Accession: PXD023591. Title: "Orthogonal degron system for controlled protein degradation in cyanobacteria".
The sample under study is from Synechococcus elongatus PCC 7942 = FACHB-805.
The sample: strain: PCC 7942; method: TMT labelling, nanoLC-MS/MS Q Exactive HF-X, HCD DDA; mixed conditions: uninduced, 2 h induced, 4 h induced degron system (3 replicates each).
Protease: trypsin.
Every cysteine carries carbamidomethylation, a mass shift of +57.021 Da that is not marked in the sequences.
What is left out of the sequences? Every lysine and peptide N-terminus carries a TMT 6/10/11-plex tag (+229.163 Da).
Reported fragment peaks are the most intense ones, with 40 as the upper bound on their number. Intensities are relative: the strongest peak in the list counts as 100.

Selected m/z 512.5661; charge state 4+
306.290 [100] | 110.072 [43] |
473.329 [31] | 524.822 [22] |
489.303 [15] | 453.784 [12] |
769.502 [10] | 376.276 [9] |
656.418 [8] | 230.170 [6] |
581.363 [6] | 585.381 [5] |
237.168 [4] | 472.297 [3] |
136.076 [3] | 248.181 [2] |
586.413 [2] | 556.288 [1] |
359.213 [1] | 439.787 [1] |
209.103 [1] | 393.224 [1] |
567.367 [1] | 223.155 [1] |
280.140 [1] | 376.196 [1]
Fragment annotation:
- y(1), 376.276
- y(2), 473.329
- y(2)++, 237.168
- y(3), 586.413
- b(1), 359.213
- b(2), 472.297
- b(3), 585.381
- b(4), 656.418
- b(5), 769.502
- b(6)++, 453.784
- b(7)++, 489.303
- b(8)++, 524.822
- b(9)++, 581.363
- b(3)-H2O, 567.367
- HA internal, 209.103
- HAA internal, 280.140
- ALHA internal, 393.224
- imm(H), 110.072
- imm(Y), 136.076
- intact tag, 230.170
Likeliest peptide: ELLALHAALYHLPK
Match probability: 99%
PTMs: only the fixed ones; Chemical formula: C92[13C]8H161N21[15N]2O22; Monoisotopic mass: 2046.2396 Da; Error: -2.1 ppm; Share of listed intensity explained: 63%; Bond coverage: 12 of 13; Organism: Synechococcus elongatus; Measured neutral mass: 2046.235 Da; Order not fixed by the main ion series: Y10-H11